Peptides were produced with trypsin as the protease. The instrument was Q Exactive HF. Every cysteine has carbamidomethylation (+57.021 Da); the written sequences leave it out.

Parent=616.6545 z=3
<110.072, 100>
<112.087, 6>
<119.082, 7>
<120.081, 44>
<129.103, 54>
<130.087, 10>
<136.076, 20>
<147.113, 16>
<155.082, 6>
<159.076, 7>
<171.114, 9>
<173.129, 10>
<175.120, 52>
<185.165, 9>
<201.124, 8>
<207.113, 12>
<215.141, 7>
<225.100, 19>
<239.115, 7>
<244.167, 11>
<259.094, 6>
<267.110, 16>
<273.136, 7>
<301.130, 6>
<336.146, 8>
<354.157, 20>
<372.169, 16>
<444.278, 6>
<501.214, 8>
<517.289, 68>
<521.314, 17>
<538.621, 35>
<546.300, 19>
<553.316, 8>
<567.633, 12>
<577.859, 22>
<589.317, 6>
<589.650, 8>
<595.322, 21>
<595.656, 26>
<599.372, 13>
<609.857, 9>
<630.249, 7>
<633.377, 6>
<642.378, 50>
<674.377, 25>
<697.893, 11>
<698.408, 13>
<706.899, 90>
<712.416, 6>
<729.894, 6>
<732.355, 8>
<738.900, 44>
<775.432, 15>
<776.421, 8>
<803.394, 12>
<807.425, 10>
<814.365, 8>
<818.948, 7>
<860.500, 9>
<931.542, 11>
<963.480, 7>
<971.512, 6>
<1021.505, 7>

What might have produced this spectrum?
FSHEEIAM(ox)ATVTALRR - 0.99

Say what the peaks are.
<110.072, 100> immonium H
<112.087, 6> immonium R-NH3
<119.082, 7> none
<120.081, 44> immonium F
<129.103, 54> none
<130.087, 10> none
<136.076, 20> none
<147.113, 16> none
<155.082, 6> none
<159.076, 7> none
<171.114, 9> none
<173.129, 10> none
<175.120, 52> y1
<185.165, 9> none
<201.124, 8> none
<207.113, 12> a2
<215.141, 7> none
<225.100, 19> none
<239.115, 7> none
<244.167, 11> none
<259.094, 6> none
<267.110, 16> none
<273.136, 7> none
<301.130, 6> none
<336.146, 8> none
<354.157, 20> b3-H2O
<372.169, 16> b3
<444.278, 6> y8^2
<501.214, 8> b4
<517.289, 68> none
<521.314, 17> y10-CH4SO^2
<538.621, 35> y14^3
<546.300, 19> none
<553.316, 8> y10^2
<567.633, 12> y15^3
<577.859, 22> y11-CH4SO^2
<589.317, 6> none
<589.650, 8> none
<595.322, 21> parent-CH4SO^3
<595.656, 26> parent-CH4SO^3 13C
<599.372, 13> y5-NH3
<609.857, 9> y11^2
<630.249, 7> b5
<633.377, 6> none
<642.378, 50> y12-CH4SO^2
<674.377, 25> y12^2
<697.893, 11> none
<698.408, 13> none
<706.899, 90> y13-CH4SO^2
<712.416, 6> none
<729.894, 6> y13-H2O^2
<732.355, 8> none
<738.900, 44> y13^2
<775.432, 15> y14-CH4SO^2
<776.421, 8> none
<803.394, 12> none
<807.425, 10> y14^2
<814.365, 8> none
<818.948, 7> none
<860.500, 9> none
<931.542, 11> none
<963.480, 7> none
<971.512, 6> none
<1021.505, 7> none